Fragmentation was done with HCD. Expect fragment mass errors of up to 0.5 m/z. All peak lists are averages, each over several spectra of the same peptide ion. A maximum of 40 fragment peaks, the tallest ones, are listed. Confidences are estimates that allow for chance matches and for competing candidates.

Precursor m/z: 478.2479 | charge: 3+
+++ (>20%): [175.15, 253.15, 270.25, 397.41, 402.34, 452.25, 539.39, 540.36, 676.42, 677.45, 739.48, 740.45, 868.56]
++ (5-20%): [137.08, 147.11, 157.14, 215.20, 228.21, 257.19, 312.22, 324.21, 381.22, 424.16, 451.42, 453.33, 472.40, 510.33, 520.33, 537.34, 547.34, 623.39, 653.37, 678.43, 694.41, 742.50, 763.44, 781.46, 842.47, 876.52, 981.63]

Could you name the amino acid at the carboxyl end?
Arginine, written R.

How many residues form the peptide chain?
13 residues.

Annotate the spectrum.
- y1-H2O, 157.14
- y1, 175.15
- y2-H2O or y4 2+, 270.25
- b4, 381.22
- y10 3+, 397.41
- y3, 402.34
- b5, 452.25
- b5 isotope, 453.33
- prec-H2O 3+, 472.40
- a6, 537.34
- y4, 539.39
- y4 isotope, 540.36
- b6-H2O, 547.34
- b7-H2O, 676.42
- b7, 694.41
- y6, 739.48
- b8-H2O, 763.44
- b8, 781.46
- y7, 868.56
- b9-H2O, 876.52
- y8, 981.63

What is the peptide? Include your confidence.
GADHALESIHNIR
Certainty: 0.99

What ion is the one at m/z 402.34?
m/z 402.34 is assigned as y3, that is, the last 3 residues (NIR), charge 1+.

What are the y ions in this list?
y1, y3, y4, y6, y7, y8 and y10.

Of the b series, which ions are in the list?
b4, b5, b7 and b8.